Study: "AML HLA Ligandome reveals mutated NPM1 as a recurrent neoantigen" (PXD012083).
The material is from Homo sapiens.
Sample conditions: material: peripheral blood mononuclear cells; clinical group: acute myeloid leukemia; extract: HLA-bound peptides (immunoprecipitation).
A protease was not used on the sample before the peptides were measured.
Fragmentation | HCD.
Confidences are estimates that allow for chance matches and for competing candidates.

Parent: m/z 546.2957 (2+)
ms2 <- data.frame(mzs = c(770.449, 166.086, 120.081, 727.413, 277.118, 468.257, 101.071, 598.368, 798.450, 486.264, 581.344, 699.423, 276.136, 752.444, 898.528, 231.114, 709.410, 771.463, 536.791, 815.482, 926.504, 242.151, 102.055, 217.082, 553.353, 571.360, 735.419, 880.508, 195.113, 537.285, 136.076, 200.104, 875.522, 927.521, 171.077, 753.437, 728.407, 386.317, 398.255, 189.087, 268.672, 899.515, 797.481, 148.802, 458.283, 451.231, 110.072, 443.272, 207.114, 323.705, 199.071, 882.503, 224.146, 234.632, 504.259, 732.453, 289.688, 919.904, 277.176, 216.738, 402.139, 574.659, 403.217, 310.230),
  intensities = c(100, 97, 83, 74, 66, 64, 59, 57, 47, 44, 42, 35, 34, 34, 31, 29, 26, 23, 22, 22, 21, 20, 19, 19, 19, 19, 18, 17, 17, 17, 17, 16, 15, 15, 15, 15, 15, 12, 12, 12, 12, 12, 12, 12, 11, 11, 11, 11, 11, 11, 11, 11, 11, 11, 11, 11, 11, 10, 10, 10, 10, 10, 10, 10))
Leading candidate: ESLRIQAQF
Confidence in the match: confident, 99%
Chemical formula: C48H78N14O15
Monoisotopic mass: 1090.5771 Da
Precursor error: -0.2 ppm
Matched intensity: 58%
Cleavages seen: 5 of 8
Measured neutral mass: 1090.577 Da
Matched peaks: 101.071 = Q immonium; 102.055 = a1; 120.081 = F immonium; 166.086 = y1; 189.087 = a2; 199.071 = b2-H2O; 200.104 = QA internal; 217.082 = b2; 234.632 = b4-H2O^2; 242.151 = IQ internal; 276.136 = y2-H2O; 277.118 = y2-NH3; 398.255 = RIQ internal; 468.257 = b4-H2O; 486.264 = b4; 537.285 = precursor-H2O^2; 581.344 = b5-H2O; 709.410 = b6-H2O; 727.413 = b6; 770.449 = a7; 798.450 = b7; 875.522 = y7; 926.504 = b8